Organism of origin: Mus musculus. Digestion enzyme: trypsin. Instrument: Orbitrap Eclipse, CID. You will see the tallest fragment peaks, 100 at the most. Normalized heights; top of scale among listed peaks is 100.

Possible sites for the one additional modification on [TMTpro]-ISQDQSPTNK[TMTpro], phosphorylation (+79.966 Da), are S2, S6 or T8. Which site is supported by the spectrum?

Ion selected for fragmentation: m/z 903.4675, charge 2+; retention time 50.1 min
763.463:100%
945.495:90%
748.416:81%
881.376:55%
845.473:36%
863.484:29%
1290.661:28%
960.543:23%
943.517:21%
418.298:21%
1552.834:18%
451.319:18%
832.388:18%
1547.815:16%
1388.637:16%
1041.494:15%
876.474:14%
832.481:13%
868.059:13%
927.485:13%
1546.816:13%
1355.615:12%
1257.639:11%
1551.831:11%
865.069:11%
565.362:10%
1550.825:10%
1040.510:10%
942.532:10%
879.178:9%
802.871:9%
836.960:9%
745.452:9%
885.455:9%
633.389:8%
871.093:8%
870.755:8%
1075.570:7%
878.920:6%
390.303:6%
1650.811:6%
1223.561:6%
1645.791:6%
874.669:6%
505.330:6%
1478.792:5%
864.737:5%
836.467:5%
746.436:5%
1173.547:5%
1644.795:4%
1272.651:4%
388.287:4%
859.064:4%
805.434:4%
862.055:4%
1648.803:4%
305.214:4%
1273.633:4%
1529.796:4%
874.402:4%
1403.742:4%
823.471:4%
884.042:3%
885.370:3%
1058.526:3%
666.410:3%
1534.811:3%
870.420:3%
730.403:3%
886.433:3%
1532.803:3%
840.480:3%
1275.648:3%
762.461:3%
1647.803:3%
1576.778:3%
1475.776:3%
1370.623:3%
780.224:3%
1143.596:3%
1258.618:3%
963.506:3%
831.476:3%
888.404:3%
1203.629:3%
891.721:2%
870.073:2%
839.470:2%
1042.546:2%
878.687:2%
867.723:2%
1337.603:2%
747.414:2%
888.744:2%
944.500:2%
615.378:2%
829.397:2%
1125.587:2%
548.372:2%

The modification is placed on S6, which gives [TMTpro]-ISQDQS[Phospho]PTNK[TMTpro]. When tested against y3 at 666.410 and y4 at 763.463, the placement at S6 holds and the placement at T8 does not. b3 at 633.389, b4 at 748.416 and b5 at 876.474 will fit S6 but will not fit S2.

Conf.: 99%
Peak annotations: y1 = 451.32; y2 = 565.36; y3 = 666.41; y4 = 763.46; y6 = 1058.53; y7 = 1173.55; y9 = 1388.64; b1 = 418.30; b2 = 505.33; b3 = 633.39; b4 = 748.42; b5 = 876.47; b9 = 1355.62; y4-H2O = 745.45; y4-NH3 = 746.44; y5-H3PO4 = 832.48; y6-H3PO4 = 960.54; y6-H2O = 1040.51; y6-NH3 = 1041.49; y7-H3PO4 = 1075.57; y8-H3PO4 = 1203.63; y9-H3PO4 = 1290.66; y9-H2O = 1370.62; b3-H2O = 615.38; b4-H2O = 730.40; b6-H3PO4 = 945.50; b7-H3PO4 = 1042.55; b8-H3PO4 = 1143.60; b8-H2O = 1223.56; b9-H3PO4 = 1257.64; b9-H2O = 1337.60; a1 = 390.30; tag ion = 305.21